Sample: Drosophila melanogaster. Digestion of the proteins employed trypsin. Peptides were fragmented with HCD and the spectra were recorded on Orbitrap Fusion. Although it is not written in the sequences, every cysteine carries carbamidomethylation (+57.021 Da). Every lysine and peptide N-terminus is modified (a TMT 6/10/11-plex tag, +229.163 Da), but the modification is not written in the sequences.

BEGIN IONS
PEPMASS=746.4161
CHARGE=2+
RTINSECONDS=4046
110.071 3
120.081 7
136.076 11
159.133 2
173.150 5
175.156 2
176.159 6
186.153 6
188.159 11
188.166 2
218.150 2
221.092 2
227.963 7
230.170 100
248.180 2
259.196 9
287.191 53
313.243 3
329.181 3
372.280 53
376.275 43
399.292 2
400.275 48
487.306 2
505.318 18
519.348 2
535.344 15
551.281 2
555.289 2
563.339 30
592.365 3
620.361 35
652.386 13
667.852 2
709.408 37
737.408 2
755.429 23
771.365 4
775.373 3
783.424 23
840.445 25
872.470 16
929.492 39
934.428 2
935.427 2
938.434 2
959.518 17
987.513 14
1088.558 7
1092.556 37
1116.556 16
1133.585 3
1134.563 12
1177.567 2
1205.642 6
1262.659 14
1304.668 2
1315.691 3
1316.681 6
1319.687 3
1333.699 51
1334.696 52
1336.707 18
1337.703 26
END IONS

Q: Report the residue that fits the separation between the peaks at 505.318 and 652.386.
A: The match is phenylalanine (F): gap 147.068, residue mass 147.068.

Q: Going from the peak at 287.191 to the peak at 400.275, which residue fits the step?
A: The spacing of 113.084 matches leucine or isoleucine (L/I), whose residue mass is 113.084.

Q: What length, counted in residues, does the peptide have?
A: The peptide is 9 residues long.

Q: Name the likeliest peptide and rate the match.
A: GIYGYGFEK (confidence 99%)

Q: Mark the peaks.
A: 376.275 (y1), 505.318 (y2), 652.386 (y3), 709.408 (y4), 872.470 (y5), 929.492 (y6), 1092.556 (y7), 1205.642 (y8), 287.191 (b1), 400.275 (b2), 563.339 (b3), 620.361 (b4), 783.424 (b5), 840.445 (b6), 987.513 (b7), 1116.556 (b8), 487.306 (y2-18), 259.196 (a1), 372.280 (a2), 535.344 (a3), 592.365 (a4), 755.429 (a5), 959.518 (a7), 1088.558 (a8), 737.408 (prec-18^2), 221.092 (int YG), 120.081 (F immonium), 136.076 (Y immonium), 230.170 (intact tag)